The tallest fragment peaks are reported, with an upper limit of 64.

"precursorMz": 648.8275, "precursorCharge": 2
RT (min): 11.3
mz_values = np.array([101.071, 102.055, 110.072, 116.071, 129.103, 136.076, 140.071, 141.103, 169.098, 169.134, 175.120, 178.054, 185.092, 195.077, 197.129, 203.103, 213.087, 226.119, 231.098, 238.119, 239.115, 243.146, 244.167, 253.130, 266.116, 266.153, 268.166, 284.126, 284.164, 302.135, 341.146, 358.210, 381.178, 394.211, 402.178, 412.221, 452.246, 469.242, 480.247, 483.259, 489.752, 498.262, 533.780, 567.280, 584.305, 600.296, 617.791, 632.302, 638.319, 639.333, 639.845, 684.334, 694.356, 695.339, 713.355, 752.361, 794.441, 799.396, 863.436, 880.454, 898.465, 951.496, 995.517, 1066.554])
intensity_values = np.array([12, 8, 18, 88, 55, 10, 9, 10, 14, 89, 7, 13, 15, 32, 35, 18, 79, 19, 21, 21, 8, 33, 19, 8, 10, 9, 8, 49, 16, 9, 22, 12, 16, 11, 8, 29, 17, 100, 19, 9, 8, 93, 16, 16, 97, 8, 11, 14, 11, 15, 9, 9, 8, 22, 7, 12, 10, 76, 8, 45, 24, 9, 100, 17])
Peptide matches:
1) ETAPVSQPENKP [very high, 99%]
Mods: none | Chemical formula: C55H89N15O21 | Theoretical neutral mass: 1295.6357 Da | Precursor error: +3.6 ppm | Intensity explained: 77% | From protein: BAG family molecular chaperone regulator 3 (BAG3, O95817) | Residues: 310-321 | Organism: Homo sapiens | Measured neutral mass: 1295.640 Da | Specificity: one end was not made by the enzyme | Order not shown by the fragments: E1-T2, S6-Q7, P8-E9
Peak identities:
y1: 116.071
y2: 244.167
y3: 358.210
y5: 584.305
y7: 799.396
y8: 898.465
y9: 995.517
y10: 1066.554
y10^2: 533.780
b2: 231.098
b3: 302.135
b5: 498.262
b7: 713.355
y4-H2O: 469.242
y6-H2O: 694.356
y8-H2O: 880.454
y9-NH3^2: 489.752
b2-H2O: 213.087
b3-H2O: 284.126
b4-H2O: 381.178
b5-H2O: 480.247
b6-H2O: 567.280
b7-H2O: 695.339
a1: 102.055
a2: 203.103
AP-CO internal: 141.103
AP internal: 169.098
PV-CO internal: 169.134
PV internal: 197.129
QP internal: 226.119
NK internal: 243.146
APV internal: 268.166
PEN internal: 341.146
PVSQ internal: 412.221
PVSQPE internal: 638.319
imm Q: 101.071

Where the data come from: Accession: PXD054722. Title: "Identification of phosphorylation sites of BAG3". Material from Homo sapiens was analysed. Experimental condition: strain: HEK293; material: cells; genotype: BAG3-FLAG + CaMKIIδ(D-S)-Myc overexpression; extract: anti-FLAG immunoprecipitate, BAG3 gel band, trypsin digest. The digestion used trypsin. The measurements used Q Exactive as the mass spectrometer and HCD for fragmentation.